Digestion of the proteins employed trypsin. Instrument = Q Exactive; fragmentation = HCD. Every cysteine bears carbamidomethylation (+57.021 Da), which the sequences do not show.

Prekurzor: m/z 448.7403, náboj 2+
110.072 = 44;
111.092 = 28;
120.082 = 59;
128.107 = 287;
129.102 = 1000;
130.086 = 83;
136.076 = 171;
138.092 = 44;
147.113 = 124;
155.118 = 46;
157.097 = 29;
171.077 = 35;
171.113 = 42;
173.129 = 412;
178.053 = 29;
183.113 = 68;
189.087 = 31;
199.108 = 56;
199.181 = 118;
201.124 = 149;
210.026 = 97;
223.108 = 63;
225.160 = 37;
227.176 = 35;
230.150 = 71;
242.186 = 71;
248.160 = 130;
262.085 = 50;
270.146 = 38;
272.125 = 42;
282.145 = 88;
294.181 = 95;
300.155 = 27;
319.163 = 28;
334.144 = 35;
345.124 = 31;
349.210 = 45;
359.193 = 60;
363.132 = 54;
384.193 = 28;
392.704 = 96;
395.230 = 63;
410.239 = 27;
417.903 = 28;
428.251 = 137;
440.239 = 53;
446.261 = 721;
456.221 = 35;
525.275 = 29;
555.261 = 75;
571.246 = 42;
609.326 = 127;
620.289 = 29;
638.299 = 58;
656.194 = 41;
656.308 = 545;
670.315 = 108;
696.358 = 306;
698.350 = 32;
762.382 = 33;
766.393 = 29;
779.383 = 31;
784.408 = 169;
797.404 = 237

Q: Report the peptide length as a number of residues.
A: 8 residues long.

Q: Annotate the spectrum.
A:
- 147.113: y1
- 248.160: y2
- 349.210: y3
- 446.261: y4
- 609.326: y5
- 696.358: y6
- 797.404: y7
- 201.124: b2
- 129.102: y1-H2O
- 130.086: y1-NH3
- 230.150: y2-H2O
- 428.251: y4-H2O
- 183.113: b2-H2O
- 270.146: b3-H2O
- 173.129: a2
- 171.077: int. TS-H2O
- 171.113: int. PT-CO
- 189.087: int. TS
- 199.108: int. PT
- 282.145: int. PTT-H2O
- 300.155: int. PTT
- 136.076: Y immonium

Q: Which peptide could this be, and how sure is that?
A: VTSYPTTK
Confidence: high
Runners-up: none